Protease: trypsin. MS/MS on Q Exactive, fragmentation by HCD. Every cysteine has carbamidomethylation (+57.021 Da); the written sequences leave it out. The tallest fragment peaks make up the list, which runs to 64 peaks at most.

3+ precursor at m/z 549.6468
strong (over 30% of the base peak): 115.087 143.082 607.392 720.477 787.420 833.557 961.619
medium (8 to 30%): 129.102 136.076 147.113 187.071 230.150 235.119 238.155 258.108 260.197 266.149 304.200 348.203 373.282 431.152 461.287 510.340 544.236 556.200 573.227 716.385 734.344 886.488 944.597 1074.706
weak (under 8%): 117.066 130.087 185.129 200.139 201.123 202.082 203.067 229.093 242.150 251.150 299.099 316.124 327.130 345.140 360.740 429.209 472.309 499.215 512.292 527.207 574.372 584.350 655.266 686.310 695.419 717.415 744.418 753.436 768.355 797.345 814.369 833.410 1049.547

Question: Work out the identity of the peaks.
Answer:
147.113 → y1 +K
260.197 → y2 +L
373.282 → y3 +I
510.340 → y4 +H
607.392 → y5 +P
304.200 → y5^2
720.477 → y6 +L
360.740 → y6^2
833.557 → y7 +I
961.619 → y8 +Q
1074.706 → y9 +L
695.419 → y12^2 +SNN
143.082 → b2 +AA
258.108 → b3 +D
345.140 → b4 +S
573.227 → b6 +NN
686.310 → b7 +L
814.369 → b8 +Q
129.102 → y1-18
130.087 → y1-17
944.597 → y8-17
744.418 → y13-17^2
327.130 → b4-18
556.200 → b6-17
797.345 → b8-17
115.087 → a2
187.071 → internal AD
202.082 → internal SN
203.067 → internal DS
229.093 → internal NN
235.119 → internal PH
242.150 → internal LQ
251.150 → internal HI
316.124 → internal SNN
348.203 → internal LPH
429.209 → internal SNNL
431.152 → internal DSNN
461.287 → internal ILPH

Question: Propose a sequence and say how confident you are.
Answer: AADSNNLQILPHILK - 99%